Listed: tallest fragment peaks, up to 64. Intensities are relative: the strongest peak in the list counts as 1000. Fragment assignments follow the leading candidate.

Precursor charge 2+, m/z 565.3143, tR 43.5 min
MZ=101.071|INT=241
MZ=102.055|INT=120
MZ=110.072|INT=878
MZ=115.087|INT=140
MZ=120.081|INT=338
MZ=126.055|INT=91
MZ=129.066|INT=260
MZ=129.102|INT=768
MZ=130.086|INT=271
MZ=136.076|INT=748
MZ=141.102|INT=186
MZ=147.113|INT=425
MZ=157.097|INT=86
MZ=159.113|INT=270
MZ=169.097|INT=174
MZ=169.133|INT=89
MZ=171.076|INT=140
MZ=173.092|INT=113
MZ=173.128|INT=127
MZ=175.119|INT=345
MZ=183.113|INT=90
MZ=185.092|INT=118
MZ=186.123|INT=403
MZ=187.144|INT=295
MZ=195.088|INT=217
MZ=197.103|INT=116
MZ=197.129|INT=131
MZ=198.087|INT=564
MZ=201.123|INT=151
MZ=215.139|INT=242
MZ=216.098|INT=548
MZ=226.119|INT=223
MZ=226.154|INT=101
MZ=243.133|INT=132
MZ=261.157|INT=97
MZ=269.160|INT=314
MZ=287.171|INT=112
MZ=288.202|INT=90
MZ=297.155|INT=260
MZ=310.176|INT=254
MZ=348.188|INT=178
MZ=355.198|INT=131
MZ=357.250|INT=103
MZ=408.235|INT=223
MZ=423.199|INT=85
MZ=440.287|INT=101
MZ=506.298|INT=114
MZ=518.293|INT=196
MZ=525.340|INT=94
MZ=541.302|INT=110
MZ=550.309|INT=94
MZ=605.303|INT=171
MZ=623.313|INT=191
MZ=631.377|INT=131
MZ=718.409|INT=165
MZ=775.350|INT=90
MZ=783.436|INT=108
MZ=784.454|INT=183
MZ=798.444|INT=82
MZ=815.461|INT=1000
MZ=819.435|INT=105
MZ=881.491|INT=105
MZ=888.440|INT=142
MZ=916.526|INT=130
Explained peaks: 147.113 [y1]; 261.157 [y2]; 348.188 [y3]; 518.293 [y5]; 631.377 [y6]; 718.409 [y7]; 815.461 [y8]; 408.235 [y8^2]; 129.066 [b2]; 216.098 [b3]; 129.102 [y1-H2O]; 130.086 [y1-NH3]; 198.087 [b3-H2O]; 297.155 [b4-H2O]; 101.071 [a2]; 355.198 [int ASVP]
Matches: {"GASVPSLGLSNK": 0.99}
Calculated mass: 1128.6139 Da
Share of listed intensity explained: 38%
Order taken from the database: G1-A2, G8-L9

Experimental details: Taxon: Drosophila melanogaster. The proteins had been digested by trypsin. The measurements used Q Exactive as the mass spectrometer and HCD for fragmentation.